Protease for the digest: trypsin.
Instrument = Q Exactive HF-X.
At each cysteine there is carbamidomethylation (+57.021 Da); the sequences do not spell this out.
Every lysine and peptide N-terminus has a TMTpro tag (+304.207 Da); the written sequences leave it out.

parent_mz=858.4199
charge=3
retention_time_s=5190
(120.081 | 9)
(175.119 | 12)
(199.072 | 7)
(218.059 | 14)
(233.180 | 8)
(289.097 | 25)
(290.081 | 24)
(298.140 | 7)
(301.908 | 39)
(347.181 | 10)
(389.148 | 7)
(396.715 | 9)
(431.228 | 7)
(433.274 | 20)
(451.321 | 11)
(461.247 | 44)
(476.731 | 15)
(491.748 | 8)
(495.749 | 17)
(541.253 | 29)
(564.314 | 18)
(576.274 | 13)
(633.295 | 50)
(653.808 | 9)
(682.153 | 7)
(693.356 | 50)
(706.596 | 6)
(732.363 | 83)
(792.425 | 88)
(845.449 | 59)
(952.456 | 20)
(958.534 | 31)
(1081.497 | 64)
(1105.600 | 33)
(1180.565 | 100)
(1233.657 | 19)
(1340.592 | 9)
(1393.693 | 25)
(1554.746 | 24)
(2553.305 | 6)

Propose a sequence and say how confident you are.
QMEVCEVCGAFLIVGDAQSR (firm)

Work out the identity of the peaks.
ion	m/z
b7	1180.565
b4	792.425
y7	732.363
b6	1081.497
y8	845.449
b3	693.356
y6	633.295
y4	461.247
y10	1105.600
y9	958.534
int CGA	289.097
y13	1393.693
int CE	290.081
b1	433.274
b5	952.456
y12	1233.657
b2	564.314
int CG	218.059
y5	576.274
y1	175.119
b8	1340.592
imm F	120.081
int EVC	389.148

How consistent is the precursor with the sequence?
The theoretical value, m/z 858.4209, yields a relative error of -1.2 ppm.

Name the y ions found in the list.
y1, y4, y5, y6, y7, y8, y9, y10, y12 and y13.